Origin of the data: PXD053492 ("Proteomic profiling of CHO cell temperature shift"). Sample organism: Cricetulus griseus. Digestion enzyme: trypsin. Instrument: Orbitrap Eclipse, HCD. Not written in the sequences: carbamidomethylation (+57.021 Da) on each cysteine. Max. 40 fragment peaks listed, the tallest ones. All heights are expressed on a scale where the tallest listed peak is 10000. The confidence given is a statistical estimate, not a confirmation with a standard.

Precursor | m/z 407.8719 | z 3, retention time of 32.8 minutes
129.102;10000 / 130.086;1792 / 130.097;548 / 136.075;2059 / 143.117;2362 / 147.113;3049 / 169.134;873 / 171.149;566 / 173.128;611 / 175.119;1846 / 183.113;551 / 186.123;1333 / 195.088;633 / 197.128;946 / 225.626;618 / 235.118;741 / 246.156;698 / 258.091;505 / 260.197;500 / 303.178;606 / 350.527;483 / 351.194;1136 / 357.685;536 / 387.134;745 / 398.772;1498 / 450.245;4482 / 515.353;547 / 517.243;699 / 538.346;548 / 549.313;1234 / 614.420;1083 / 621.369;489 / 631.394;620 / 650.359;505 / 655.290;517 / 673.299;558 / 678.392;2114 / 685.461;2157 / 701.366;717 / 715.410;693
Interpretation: GKPCETVFQR
Confidence: 99%
Mods: only the fixed ones | Calculated mass: 1220.5972 Da | Error: -2.7 ppm | Cleavages seen: 6 of 9 | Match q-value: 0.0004 | Measured neutral mass: 1220.594 Da | Order taken from the database: G1-K2, P3-E5
Fragment annotation: y1 175.119; y2 303.178; y3 450.245; y3^2 225.626; y4 549.313; y5 650.359; b2 186.123; b6 673.299; b6-H2O 655.290; PCE internal 387.134